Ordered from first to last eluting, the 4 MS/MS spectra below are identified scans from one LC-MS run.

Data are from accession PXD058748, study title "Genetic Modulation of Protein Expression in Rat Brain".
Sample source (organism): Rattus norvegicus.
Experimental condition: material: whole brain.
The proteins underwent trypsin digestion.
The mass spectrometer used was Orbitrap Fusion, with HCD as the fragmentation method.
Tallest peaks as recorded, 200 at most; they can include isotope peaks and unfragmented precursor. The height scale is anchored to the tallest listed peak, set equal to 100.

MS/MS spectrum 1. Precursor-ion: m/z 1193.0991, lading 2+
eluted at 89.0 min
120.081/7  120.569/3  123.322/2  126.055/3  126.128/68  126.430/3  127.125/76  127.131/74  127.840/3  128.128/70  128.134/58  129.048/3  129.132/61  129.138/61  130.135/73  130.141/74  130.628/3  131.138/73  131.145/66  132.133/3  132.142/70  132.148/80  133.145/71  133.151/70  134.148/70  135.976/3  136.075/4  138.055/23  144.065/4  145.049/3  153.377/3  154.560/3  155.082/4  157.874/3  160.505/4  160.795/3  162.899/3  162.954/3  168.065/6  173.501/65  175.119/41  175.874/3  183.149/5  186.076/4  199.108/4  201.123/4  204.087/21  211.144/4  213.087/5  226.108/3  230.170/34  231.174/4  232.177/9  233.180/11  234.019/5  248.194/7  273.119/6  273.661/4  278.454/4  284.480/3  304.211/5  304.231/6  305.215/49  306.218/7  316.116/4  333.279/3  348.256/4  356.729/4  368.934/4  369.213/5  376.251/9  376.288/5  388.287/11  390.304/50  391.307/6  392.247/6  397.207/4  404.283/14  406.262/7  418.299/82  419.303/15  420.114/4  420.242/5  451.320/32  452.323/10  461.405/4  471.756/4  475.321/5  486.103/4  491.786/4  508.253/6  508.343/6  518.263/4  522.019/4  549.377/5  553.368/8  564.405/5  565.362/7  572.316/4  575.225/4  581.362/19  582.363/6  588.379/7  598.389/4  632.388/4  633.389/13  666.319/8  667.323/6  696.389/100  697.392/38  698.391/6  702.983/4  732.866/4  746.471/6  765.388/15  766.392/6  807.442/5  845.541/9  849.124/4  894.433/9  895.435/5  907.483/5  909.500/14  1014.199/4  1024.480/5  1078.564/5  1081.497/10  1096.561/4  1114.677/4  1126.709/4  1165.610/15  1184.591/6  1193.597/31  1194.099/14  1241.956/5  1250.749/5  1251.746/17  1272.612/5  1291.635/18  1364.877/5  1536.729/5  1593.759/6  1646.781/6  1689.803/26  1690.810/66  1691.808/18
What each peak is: 696.389 = b3 | 418.299 = b1 | 132.148 = reporter | 127.125 = reporter | 130.141 = reporter | 127.131 = reporter | 131.138 = reporter | 130.135 = reporter | 133.145 = reporter | 132.142 = reporter | 128.128 = reporter | 134.148 = reporter | 133.151 = reporter | 126.128 = reporter | 131.145 = reporter | 129.138 = reporter | 129.132 = reporter | 128.134 = reporter | 390.304 = a1 | 305.215 = whole tag | 175.119 = y1 | 697.392 = b3 iso1 | 1689.803 = y17 | 581.362 = b2 | 419.303 = b1 iso1 | 765.388 = y7 | 894.433 = y8 | 666.319 = y6 | 553.368 = a2 | 306.218 = whole tag iso1 | 120.081 = Imm-F | 273.119 = y2-NH3 | 391.307 = a1 iso1 | 766.392 = y7 iso1 | 582.363 = b2 iso1 | 698.391 = b3 iso2 | 1184.591 = precursor-NH3²⁺ | 667.323 = y6 iso1 | 508.253 = y4 | 907.483 = b6 | 369.213 = TPLG internal | 1272.612 = y12-H2O | 895.435 = y8 iso1 | 136.075 = Imm-Y | 397.207 = PLGE internal | 316.116 = GEE internal
Proposed peptides: {"[TMTpro]-IYDPGGSTPLGEEVSAAFDR": "probable, 90%"}
Bond coverage: 9 of 19

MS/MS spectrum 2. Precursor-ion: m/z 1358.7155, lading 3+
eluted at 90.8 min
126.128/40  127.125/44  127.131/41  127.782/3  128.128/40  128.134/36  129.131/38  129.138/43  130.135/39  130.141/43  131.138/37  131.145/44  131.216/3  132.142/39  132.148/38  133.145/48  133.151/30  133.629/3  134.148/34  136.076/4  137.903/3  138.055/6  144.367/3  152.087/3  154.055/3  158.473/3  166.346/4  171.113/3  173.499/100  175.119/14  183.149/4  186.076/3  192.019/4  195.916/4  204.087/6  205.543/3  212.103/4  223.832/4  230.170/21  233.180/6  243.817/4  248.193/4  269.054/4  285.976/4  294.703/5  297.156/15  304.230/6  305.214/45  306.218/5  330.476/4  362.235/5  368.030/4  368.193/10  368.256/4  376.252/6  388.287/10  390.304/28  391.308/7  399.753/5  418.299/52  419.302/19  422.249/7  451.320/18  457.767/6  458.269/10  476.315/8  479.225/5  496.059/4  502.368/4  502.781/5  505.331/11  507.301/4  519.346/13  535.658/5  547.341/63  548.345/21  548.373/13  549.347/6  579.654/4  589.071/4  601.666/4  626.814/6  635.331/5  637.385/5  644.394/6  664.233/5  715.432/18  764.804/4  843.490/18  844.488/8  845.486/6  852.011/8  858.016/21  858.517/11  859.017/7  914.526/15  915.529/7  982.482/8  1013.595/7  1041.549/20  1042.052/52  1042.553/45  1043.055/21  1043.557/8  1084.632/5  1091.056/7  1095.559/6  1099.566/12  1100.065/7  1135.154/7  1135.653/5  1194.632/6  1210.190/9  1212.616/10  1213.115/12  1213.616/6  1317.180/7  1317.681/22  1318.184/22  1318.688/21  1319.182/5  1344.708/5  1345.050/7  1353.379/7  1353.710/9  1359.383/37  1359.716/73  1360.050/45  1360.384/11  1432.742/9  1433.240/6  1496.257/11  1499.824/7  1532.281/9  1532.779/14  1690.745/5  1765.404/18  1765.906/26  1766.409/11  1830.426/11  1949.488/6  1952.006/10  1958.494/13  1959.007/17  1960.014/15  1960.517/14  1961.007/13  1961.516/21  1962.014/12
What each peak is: 547.341 = b2 | 418.299 = b1 | 133.145 = reporter | 305.214 = whole tag | 127.125 = reporter | 131.145 = reporter | 130.141 = reporter | 129.138 = reporter | 127.131 = reporter | 126.128 = reporter | 128.128 = reporter | 130.135 = reporter | 132.142 = reporter | 132.148 = reporter | 129.131 = reporter | 131.138 = reporter | 128.134 = reporter | 134.148 = reporter | 133.151 = reporter | 390.304 = a1 | 548.345 = b2 iso1 | 1041.549 = y17²⁺ | 419.302 = b1 iso1 | 715.432 = b4 | 843.490 = b5 | 297.156 = PAQ internal | 914.526 = b6 | 175.119 = y1 | 519.346 = a2 | 368.193 = PAQA internal | 844.488 = b5 iso1 | 1013.595 = b7 | 1317.180 = y22²⁺ | 391.308 = a1 iso1 | 915.529 = b6 iso1 | 845.486 = b5 iso2 | 549.347 = b2 iso2 | 644.394 = b3 | 1084.632 = b8 | 306.218 = whole tag iso1 | 136.076 = Imm-Y
Proposed peptides: {"[TMTpro]-IEPAQAVAEVEPLPEDYYTRPVNLTEVTTLQQR": "probable, 90%"}
Bond coverage: 11 of 32

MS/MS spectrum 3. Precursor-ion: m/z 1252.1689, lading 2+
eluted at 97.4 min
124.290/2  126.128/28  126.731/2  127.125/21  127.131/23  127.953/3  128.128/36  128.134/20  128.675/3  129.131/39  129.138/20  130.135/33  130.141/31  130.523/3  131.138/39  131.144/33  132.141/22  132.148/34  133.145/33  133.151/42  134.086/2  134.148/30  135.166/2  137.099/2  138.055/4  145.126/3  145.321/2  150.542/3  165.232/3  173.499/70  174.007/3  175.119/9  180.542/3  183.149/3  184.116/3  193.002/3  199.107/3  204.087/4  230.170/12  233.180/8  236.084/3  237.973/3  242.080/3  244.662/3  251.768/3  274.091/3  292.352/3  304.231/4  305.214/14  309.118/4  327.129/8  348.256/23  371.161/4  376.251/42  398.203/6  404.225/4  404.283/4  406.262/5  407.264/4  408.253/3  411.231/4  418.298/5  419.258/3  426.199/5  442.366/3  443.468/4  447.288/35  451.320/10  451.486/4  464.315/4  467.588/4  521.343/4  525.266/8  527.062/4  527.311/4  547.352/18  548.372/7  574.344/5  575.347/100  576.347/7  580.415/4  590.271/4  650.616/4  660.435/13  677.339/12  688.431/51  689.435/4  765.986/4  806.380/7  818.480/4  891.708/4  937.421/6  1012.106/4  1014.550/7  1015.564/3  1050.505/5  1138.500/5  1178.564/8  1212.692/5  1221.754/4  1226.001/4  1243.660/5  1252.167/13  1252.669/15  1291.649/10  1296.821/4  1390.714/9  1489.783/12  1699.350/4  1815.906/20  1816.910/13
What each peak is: 575.347 = b3 | 688.431 = b4 | 133.151 = reporter | 376.251 = b1 | 131.138 = reporter | 129.131 = reporter | 128.128 = reporter | 447.288 = b2 | 132.148 = reporter | 130.135 = reporter | 131.144 = reporter | 133.145 = reporter | 130.141 = reporter | 134.148 = reporter | 126.128 = reporter | 127.131 = reporter | 348.256 = a1 | 132.141 = reporter | 127.125 = reporter | 1815.906 = y16 | 128.134 = reporter | 129.138 = reporter | 547.352 = a3 | 1252.669 = precursor²⁺ iso1 | 305.214 = whole tag | 660.435 = a4 | 1816.910 = y16 iso1 | 1252.167 = precursor²⁺ | 677.339 = y6 | 1489.783 = y13 | 1291.649 = y11 | 1390.714 = y12 | 175.119 = y1 | 327.129 = PND internal | 525.266 = PNDVV internal | 1178.564 = y10 | 806.380 = y7 | 576.347 = b3 iso1 | 1014.550 = b7 | 937.421 = y8 | 1243.660 = precursor-NH3²⁺ | 426.199 = PNDV internal | 1050.505 = y9 | 1212.692 = b9 | 404.225 = y4 | 689.435 = b4 iso1
Proposed peptides: {"[TMTpro]-AAQLPNDVVLQIMELC[Carbamidomethyl]GATR": "confident, 99%"}
Bond coverage: 14 of 19

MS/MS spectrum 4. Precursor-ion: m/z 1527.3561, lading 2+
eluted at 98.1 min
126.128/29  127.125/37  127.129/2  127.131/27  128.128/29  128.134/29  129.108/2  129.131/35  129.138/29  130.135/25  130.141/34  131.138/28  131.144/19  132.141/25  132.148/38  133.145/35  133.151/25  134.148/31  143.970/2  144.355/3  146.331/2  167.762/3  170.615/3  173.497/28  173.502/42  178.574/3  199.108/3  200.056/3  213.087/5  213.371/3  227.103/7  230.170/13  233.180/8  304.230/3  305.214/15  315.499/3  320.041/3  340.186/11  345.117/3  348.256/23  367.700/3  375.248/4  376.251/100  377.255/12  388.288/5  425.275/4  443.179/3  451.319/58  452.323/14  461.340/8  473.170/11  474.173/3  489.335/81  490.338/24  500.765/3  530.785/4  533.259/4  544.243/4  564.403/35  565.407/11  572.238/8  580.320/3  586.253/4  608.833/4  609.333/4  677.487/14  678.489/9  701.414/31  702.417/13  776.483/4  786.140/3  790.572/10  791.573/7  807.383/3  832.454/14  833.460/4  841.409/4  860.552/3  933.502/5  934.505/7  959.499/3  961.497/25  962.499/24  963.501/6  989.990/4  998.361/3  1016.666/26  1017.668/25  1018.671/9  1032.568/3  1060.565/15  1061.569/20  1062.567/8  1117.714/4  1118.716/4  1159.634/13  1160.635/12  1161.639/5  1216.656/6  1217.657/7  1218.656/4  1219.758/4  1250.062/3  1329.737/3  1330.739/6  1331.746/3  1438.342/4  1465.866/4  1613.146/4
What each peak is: 376.251 = b1 | 489.335 = b2 | 451.319 = y1 | 132.148 = reporter | 127.125 = reporter | 133.145 = reporter | 129.131 = reporter | 564.403 = y2 | 130.141 = reporter | 701.414 = b4 | 134.148 = reporter | 129.138 = reporter | 128.134 = reporter | 128.128 = reporter | 126.128 = reporter | 131.138 = reporter | 127.131 = reporter | 1016.666 = y6 | 132.141 = reporter | 1017.668 = y6 iso1 | 961.497 = b6 | 133.151 = reporter | 130.135 = reporter | 962.499 = b6 iso1 | 490.338 = b2 iso1 | 348.256 = a1 | 131.144 = reporter | 305.214 = whole tag | 1060.565 = b7 | 677.487 = y3 | 832.454 = b5 | 452.323 = y1 iso1 | 702.417 = b4 iso1 | 1159.634 = b8 | 377.255 = b1 iso1 | 1160.635 = b8 iso1 | 565.407 = y2 iso1 | 340.186 = PEL internal | 473.170 = PDME internal | 790.572 = y4 | 1018.671 = y6 iso2 | 678.489 = y3 iso1 | 461.340 = a2 | 572.238 = PDMEV internal | 227.103 = PE internal | 1217.657 = b9 iso1 | 791.573 = y4 iso1 | 1330.739 = y22-H2O²⁺ | 963.501 = b6 iso2 | 1216.656 = b9 | 933.502 = a6 | 213.087 = PD internal | 1161.639 = b8 iso2 | 833.460 = b5 iso1 | 1118.716 = y7 iso1 | 1117.714 = y7 | 1218.656 = b9 iso2 | 1329.737 = b10 | 1032.568 = a7 | 474.173 = PDME internal iso1 | 199.108 = TP internal | 127.129 = reporter
Proposed peptides: {"[TMTpro]-ALPDMEVVGLNFSSATTPELLLK[TMTpro]": "confident, 99%"}
Bond coverage: 15 of 22